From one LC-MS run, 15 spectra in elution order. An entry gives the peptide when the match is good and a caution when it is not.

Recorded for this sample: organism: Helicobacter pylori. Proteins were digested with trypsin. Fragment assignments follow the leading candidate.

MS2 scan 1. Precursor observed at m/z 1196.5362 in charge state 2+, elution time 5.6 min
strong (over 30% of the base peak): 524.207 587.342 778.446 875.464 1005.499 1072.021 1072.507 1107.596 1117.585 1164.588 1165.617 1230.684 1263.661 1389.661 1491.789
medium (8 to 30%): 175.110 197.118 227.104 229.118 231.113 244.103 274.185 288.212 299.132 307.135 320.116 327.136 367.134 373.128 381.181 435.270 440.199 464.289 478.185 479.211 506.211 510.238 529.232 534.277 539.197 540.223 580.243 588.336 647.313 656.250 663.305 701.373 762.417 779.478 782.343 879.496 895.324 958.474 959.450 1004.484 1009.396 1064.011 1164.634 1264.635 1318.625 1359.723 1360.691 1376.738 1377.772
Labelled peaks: 587.342 = y5, 701.373 = y6 +N, 958.474 = y9 +GEA, 1318.625 = y12 +C[Carbamidomethyl]SI, 1389.661 = y13 +A, 231.113 = b2-18
Sequence: TFWTDGFFAC[Carbamidomethyl]SIGEANPETIK as its M+1 isotope, 0.75

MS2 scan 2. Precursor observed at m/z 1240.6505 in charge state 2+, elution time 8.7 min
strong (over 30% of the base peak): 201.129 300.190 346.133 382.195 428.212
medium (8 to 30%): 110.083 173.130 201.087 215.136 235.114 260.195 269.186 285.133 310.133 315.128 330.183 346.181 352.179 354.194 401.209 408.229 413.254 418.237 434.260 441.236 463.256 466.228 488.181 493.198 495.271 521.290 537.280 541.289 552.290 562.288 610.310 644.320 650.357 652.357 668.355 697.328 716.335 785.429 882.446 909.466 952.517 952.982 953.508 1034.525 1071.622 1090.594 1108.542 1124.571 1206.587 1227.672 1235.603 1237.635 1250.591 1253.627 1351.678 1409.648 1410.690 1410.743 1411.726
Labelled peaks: 260.195 = y2 +IK, 434.260 = y4 +SS, 521.290 = y5 +S, 668.355 = y6 +F, 952.517 = y9 +GNL, 1253.627 = y12 +TEA, 300.190 = b3 +SLV, 650.357 = y6-18, 1235.603 = y12-18, 173.130 = a2, 495.271 = int PFHL, 552.290 = int PFHLG
Sequence: SLVIYPFHLGVTEAGNLFSSSIK as its M+1 isotope, 0.65; or SLVIYPFHLGVTEAGN[Deamidated]LFSSSIK, 0.10
Either deamidation, or the instrument picked a heavier isotope.

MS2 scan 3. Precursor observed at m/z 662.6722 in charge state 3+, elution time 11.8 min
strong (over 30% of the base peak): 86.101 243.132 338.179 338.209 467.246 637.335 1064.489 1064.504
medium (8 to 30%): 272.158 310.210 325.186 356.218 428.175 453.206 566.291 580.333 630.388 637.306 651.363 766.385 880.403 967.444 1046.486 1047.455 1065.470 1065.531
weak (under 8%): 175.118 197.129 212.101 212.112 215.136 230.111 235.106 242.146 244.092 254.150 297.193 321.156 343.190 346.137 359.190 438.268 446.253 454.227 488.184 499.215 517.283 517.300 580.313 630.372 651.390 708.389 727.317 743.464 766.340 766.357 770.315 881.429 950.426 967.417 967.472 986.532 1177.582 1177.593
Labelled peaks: 175.118 = y1 +R, 338.179 = y2 +Y, 453.206 = y3 +D, 566.291 = y4 +I, 637.335 = y5 +A, 766.385 = y6 +E, 880.403 = y7 +N, 967.444 = y8 +S, 1064.504 = y9 +P, 1177.582 = y10 +L, 243.132 = b2 +EL, 356.218 = b3 +L, 321.156 = y2-17, 950.426 = y8-17, 1046.486 = y9-18, 1047.455 = y9-17, 338.209 = b3-18, 467.246 = b4-18, 580.333 = b5-18, 651.363 = b6-18, 708.389 = b7-18, 215.136 = a2, 197.129 = int T[Dehydrated]L, 212.101 = int AGT[Dehydrated], 244.092 = int NE, 254.150 = int GT[Dehydrated]L, 325.186 = int LAGT[Dehydrated], 428.175 = int PSNE, 499.215 = int PSNEA
Sequence: ELLELAGT[Dehydrated]LPSNEAIDYR, 0.80; or ELLE[Dehydrated]LAGTLPSNEAIDYR, 0.05
These differ only in where the modification sits.

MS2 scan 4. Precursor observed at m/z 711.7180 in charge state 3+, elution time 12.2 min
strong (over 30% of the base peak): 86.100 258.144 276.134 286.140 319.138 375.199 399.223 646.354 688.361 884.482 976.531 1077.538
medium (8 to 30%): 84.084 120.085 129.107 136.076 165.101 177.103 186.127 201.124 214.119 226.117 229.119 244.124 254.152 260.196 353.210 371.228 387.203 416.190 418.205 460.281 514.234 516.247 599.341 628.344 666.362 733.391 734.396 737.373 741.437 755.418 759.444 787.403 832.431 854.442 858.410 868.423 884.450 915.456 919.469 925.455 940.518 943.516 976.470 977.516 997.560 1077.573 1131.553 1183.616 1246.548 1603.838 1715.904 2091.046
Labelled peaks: none made
Sequence: not identified

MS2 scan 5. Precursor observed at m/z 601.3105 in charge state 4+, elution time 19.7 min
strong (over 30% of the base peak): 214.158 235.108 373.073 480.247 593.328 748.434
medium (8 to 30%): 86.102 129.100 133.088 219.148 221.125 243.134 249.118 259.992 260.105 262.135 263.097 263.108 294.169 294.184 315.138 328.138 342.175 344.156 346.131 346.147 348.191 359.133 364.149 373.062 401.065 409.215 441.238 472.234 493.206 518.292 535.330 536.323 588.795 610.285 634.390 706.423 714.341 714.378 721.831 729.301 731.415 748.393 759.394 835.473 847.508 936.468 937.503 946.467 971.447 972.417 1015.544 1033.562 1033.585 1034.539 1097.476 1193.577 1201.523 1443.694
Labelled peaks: 294.184 = y2 +FK, 535.330 = y4 +QI, 634.390 = y5 +V, 748.434 = y6 +N, 847.508 = y7 +V, 729.301 = b6, 971.447 = b8 +LE, 721.831 = b12^2, 518.292 = y4-17, 731.415 = y6-17, 214.158 = a2, 342.175 = int NVQ
Sequence: [Carbamidomethyl]-ALNDEELEKVEDLVNVQIFK, 0.30

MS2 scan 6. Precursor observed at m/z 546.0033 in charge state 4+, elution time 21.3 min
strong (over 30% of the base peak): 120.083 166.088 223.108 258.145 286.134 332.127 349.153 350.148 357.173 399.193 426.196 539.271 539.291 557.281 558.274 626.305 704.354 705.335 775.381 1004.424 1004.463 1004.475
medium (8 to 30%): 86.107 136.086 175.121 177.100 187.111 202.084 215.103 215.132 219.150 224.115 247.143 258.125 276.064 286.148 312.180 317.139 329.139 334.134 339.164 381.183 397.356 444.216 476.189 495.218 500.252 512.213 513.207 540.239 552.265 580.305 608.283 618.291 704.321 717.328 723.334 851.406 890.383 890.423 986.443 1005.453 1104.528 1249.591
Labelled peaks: 175.121 = y1 +R, 312.180 = y2 +H, 500.252 = y4 +TS, 557.281 = y5 +G, 704.354 = y6 +F, 775.381 = y7 +A, 890.423 = y8 +D, 1004.463 = y9 +N, 552.265 = y10^2 +V, 286.134 = b2 +[Carbamidomethyl]-DL, 357.173 = b3 +A, 444.216 = b4 +S, 717.328 = b6 +LC[Carbamidomethyl], 539.271 = y5-18, 986.443 = y9-18, 339.164 = b3-18, 426.196 = b4-18, 539.291 = b5-18, 258.145 = a2, 187.111 = int DV-28, 215.103 = int DV, 276.064 = int C[Carbamidomethyl]D, 120.083 = imm F
Sequence: [Carbamidomethyl]-DLASLC[Carbamidomethyl]DVFVNDAFGTSHR, 0.70

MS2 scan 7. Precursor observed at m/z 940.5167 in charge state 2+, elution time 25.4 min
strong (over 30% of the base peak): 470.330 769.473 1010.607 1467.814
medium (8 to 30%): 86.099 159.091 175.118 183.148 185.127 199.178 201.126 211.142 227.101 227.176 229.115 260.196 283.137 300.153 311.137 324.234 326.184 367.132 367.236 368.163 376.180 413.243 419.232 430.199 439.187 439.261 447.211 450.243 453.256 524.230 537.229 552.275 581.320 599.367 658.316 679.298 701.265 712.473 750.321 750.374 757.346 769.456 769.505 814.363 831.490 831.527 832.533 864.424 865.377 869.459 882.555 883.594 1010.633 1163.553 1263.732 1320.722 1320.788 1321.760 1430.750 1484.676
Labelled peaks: 260.196 = y2 +LK, 470.330 = y4 +PI, 599.367 = y5 +E, 712.473 = y6 +L, 769.473 = y7 +G, 882.555 = y8 +L, 1010.633 = y10 +GA, 1263.732 = y13 +N[Ammonia-loss]GV, 1467.814 = y15 +FG, 185.127 = b2 +IA, 413.243 = b4 +LD, 300.153 = int ALD, 86.099 = imm L/I
Sequence: IALDFGN[Ammonia-loss]GVGALGLEPILK, 0.70

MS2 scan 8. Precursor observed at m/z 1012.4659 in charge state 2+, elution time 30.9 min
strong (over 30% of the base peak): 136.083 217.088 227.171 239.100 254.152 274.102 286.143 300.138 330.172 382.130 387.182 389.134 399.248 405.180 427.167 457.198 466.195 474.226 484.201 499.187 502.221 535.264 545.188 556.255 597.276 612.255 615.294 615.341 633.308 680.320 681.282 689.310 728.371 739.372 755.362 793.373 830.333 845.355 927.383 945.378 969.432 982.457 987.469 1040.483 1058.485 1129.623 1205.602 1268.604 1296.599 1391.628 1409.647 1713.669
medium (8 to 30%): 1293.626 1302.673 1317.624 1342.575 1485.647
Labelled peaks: 239.100 = y2 +YG, 1296.599 = y11, 1409.647 = y12 +I, 286.143 = b3 +LGD, 387.182 = b4 +T, 502.221 = b5 +D, 615.294 = b6 +L, 728.371 = b7 +I, 1293.626 = b12, 1391.628 = y12-18, 484.201 = b5-18, 597.276 = b6-18, 274.102 = int GDT, 382.130 = int EHD
Sequence: LGDTDLIAEVEHDYTIYG, 0.85
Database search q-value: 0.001
Species: Helicobacter pylori

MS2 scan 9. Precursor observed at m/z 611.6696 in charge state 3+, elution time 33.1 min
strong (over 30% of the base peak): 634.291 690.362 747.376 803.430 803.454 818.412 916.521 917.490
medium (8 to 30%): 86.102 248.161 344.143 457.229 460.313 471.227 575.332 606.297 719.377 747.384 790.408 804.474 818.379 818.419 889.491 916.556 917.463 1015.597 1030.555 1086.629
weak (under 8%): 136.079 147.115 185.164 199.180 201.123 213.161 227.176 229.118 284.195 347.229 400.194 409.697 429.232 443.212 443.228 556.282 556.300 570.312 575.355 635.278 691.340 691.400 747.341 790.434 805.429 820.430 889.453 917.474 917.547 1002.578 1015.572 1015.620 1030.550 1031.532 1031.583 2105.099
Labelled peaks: none made
Sequence: unassigned

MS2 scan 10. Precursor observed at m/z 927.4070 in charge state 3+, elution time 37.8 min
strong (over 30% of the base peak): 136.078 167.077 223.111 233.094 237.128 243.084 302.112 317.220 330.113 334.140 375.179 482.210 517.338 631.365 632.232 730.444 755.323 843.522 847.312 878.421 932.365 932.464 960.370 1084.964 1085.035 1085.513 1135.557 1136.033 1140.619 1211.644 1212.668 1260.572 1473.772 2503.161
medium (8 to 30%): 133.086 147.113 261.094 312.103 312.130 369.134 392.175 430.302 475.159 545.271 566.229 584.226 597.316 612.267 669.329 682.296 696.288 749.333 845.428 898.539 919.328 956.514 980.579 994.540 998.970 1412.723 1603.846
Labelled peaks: 147.113 = y1 +K, 317.220 = y3 +GL, 430.302 = y4 +L, 517.338 = y5 +S, 730.444 = y7 +VN, 843.522 = y8 +I, 980.579 = y9 +H, 1140.619 = y10 +C[Carbamidomethyl], 1211.644 = y11 +A, 1473.772 = y13 +YV, 845.428 = y15^2 +SE, 998.970 = y17^2 +C[Carbamidomethyl]F, 1260.572 = y22^2, 261.094 = b2 +EM, 597.316 = y11-18^2, 2503.161 = y22-17, 243.084 = b2-18, 330.113 = b3-18, 960.370 = b16-18^2, 233.094 = a2, 369.134 = int AC[Carbamidomethyl]H, 136.078 = imm Y
Sequence: EMSYTN[Deamidated]GC[Carbamidomethyl]FSEYVAC[Carbamidomethyl]HIVNSLGLK, 0.90
Species: Helicobacter pylori

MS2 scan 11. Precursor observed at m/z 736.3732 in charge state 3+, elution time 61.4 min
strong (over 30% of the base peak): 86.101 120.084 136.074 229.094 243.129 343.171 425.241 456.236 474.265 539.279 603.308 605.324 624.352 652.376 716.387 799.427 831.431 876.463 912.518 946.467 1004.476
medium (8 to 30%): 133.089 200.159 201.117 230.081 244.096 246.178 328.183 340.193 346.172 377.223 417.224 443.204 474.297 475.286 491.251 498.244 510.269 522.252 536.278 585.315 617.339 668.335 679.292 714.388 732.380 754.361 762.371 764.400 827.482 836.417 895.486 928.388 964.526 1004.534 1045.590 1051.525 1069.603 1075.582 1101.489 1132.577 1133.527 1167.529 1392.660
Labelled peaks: 246.178 = y2 +VK, 377.223 = y3 +M, 603.308 = y5 +EP, 831.431 = y7 +DL, 946.467 = y8 +D, 1132.577 = y10 +SV, 425.241 = b4, 539.279 = b5 +N, 652.376 = b6 +I, 799.427 = b7 +F, 912.518 = b8 +L, 1075.582 = b9 +Y, 585.315 = y5-18, 522.252 = b5-17, 895.486 = b8-17, 120.084 = imm F, 136.074 = imm Y
Sequence: PVLDNIFLYSVDDLEPMVK, 0.99
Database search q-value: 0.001
Species: Helicobacter pylori

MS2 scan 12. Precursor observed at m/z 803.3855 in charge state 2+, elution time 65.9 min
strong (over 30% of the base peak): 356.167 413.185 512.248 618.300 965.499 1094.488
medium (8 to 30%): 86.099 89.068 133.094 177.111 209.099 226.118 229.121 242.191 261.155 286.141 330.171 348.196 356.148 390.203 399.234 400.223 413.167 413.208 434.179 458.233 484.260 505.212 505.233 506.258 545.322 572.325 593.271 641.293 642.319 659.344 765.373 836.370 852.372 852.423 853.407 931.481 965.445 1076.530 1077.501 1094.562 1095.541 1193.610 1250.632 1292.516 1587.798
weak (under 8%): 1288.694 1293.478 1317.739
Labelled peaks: 261.155 = y2 +NK, 390.203 = y3 +E, 505.233 = y4 +D, 618.300 = y5 +L, 765.373 = y6 +F, 852.423 = y7 +S, 965.499 = y8 +L, 1193.610 = y10 +VE, 1250.632 = y11 +G, 356.167 = b3 +C[Pyro-carbamidomethyl]VL, 413.185 = b4 +G, 512.248 = b5 +V, 641.293 = b6 +E, 1076.530 = y9-18, 1077.501 = y9-17, 484.260 = a5, 229.121 = int VE, 286.141 = int GVE, 86.099 = imm L/I
Sequence: C[Pyro-carbamidomethyl]VLGVELSFLDENK, 0.35; or C[Pyro-carbamidomethyl]VLGVEISFLDENK, 0.35
The I/L forms fit the peaks equally well.

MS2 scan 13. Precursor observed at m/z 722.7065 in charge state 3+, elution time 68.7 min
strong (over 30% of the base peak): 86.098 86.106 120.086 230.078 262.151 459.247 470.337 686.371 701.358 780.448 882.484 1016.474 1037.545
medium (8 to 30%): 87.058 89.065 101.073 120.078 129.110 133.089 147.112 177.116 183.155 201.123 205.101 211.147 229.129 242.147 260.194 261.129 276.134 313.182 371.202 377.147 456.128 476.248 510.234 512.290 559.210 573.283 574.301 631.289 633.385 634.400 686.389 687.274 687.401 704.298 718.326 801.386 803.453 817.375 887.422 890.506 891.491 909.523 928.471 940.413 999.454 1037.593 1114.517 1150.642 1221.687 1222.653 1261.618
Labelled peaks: 147.112 = y1 +K, 260.194 = y2 +I, 470.337 = y4 +PI, 633.385 = y5 +Y, 780.448 = y6 +F, 1037.545 = y8 +EQ, 1150.642 = y9 +L, 1221.687 = y10 +A, 230.078 = b2 +NN[Deamidated], 377.147 = b3 +F, 704.298 = b6 +QAQ, 817.375 = b7 +I, 1016.474 = b9 +QA, 891.491 = y7-17, 559.210 = b5-17, 687.274 = b6-17, 999.454 = b9-17, 313.182 = int AQI, 86.098 = imm L/I, 120.078 = imm F
Sequence: NN[Deamidated]FQAQIQALEQFYPIIK, 0.75; or N[Deamidated]NFQAQIQALEQFYPIIK, 0.25
These differ only in where the modification sits.

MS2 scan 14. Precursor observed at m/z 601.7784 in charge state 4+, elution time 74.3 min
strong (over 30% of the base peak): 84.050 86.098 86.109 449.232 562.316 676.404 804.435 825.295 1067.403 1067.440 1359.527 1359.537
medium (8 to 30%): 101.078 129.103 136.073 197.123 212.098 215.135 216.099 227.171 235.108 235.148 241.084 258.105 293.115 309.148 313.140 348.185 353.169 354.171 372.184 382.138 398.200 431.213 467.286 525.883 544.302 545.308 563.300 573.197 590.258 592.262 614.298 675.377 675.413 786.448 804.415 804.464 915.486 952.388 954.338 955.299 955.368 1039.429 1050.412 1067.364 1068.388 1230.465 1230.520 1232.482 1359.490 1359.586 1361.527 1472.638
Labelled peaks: 348.185 = y3 +NSK, 449.232 = y4 +T, 562.316 = y5 +L, 675.413 = y6 +I, 804.435 = y7 +E, 825.295 = b7, 954.338 = b8 +E, 1067.440 = b9 +I, 1230.465 = b10 +Y, 1359.537 = b11 +E, 1472.638 = b12 +L, 544.302 = y5-18, 786.448 = y7-18, 915.486 = y8-17, 1050.412 = b9-17, 1039.429 = a9, 86.098 = imm L/I, 136.073 = imm Y
Sequence: N[Deamidated]DDNIDHEIYELQEILTNSK, 0.50; or NDDN[Deamidated]IDHEIYELQEILTNSK, 0.40
These differ only in where the modification sits.

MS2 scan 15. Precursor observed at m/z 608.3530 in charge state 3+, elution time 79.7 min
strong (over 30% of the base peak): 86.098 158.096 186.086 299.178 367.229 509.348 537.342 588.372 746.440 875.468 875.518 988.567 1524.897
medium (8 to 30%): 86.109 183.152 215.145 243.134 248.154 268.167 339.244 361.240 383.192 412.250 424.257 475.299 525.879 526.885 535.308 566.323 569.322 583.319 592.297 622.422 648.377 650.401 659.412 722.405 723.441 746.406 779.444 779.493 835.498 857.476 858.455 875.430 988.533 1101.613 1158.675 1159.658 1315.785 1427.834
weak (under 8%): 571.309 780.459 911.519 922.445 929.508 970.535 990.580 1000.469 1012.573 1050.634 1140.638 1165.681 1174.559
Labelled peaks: 361.240 = y3 +LTK, 588.372 = y5 +IN, 659.412 = y6 +A, 746.440 = y7 +S, 875.468 = y8 +E, 988.567 = y9 +I, 1158.675 = y11 +GL, 1427.834 = y14 +IGV, 1524.897 = y15 +P, 186.086 = b2 +[Carbamidomethyl]-GA, 566.323 = b6, 835.498 = b9 +VGL, 857.476 = y8-18, 858.455 = y8-17, 243.134 = int IE, 268.167 = int PIG, 424.257 = int PIGVG, 86.098 = imm L/I
Sequence: [Carbamidomethyl]-GAIPIGVGLIESAINLTK, 0.70